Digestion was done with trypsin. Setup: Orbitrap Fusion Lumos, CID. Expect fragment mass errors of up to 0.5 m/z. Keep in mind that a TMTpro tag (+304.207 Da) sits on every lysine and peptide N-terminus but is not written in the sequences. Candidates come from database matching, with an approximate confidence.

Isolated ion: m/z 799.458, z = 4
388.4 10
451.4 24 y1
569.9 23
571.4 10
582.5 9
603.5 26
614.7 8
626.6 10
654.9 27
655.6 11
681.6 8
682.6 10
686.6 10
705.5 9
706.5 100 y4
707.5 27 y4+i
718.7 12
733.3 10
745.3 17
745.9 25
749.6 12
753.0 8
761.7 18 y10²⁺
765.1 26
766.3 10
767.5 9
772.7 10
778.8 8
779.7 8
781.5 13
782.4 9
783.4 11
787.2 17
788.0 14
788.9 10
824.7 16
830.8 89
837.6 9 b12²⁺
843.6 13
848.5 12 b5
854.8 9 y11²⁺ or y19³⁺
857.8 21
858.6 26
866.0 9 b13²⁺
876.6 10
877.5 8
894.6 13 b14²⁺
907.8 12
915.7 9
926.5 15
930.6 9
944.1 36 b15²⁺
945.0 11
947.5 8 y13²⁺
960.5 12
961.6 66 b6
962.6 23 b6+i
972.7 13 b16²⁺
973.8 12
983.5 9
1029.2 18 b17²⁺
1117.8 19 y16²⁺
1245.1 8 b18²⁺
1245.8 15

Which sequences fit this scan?
DVDLTLPGWGEWGGVGLKPSAK - 99%

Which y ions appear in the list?
y1, y4, y10, y13 and y16.

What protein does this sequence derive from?
U3 small nucleolar RNA-associated protein 14 homolog A (UTP14A, Q9BVJ6), residues 623 to 644 (not unique: other genes encoding it, 1).

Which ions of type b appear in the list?
b5, b6, b12, b13, b14, b15, b16, b17 and b18.

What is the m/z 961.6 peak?
Assignment for m/z 961.6: b6, i.e. the first 6 residues (DVDLTL), charge 1+.